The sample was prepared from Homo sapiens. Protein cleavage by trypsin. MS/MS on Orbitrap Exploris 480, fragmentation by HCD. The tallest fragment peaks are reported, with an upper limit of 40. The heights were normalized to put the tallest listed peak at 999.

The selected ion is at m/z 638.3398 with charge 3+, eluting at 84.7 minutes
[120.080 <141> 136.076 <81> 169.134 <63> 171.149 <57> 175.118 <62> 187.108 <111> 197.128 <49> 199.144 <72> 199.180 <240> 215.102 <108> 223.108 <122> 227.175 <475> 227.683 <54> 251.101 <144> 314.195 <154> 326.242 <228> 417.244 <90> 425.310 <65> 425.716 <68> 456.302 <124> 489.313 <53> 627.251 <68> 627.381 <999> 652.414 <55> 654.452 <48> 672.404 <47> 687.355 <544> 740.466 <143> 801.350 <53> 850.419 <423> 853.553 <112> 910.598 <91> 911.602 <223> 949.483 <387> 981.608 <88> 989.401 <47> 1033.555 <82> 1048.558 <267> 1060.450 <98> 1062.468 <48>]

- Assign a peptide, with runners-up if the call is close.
  DVVNC[+57.0215]VGGMGALLPLLER
Confidence: confident, 99%

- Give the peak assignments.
  175.118	y1
187.108	a2
215.102	b2
314.195	y5++
417.244	y3
627.381	y5
740.466	y6
801.350	b8
853.553	y7
981.608	y9
989.401	b10
1060.450	b11
Looks chimeric with: LLVVYPWTQR (2+, m/z 637.87): b2 227.175, b3 326.242, b4 425.310, y5 687.355, y6 850.419, y7 949.483, y8 1048.558